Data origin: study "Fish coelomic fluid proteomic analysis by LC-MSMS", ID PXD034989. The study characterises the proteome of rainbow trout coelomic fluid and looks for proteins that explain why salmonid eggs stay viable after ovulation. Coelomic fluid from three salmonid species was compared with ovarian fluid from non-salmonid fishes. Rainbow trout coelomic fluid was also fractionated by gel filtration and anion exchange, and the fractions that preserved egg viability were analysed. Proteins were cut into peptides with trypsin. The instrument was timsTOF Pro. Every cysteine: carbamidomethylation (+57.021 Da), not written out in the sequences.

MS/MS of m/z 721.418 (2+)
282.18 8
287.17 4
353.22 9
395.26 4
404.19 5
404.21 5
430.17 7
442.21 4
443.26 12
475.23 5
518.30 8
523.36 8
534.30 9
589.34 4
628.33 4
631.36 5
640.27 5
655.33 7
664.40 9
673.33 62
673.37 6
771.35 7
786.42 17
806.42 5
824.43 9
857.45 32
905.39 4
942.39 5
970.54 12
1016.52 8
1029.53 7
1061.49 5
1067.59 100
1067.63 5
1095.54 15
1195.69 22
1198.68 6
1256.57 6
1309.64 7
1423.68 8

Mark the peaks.
282.18 = PIA internal, 395.26 = PIAL internal, 404.19 = y3, 475.23 = y4, 534.30 = y10++, 589.34 = y11-H2O++, 655.33 = y6-H2O, 673.33 = y6, 786.42 = y7, 857.45 = y8, 970.54 = y9, 1067.59 = y10, 1195.69 = y11

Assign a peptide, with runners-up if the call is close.
1. FVKPIALPTACPK [99%]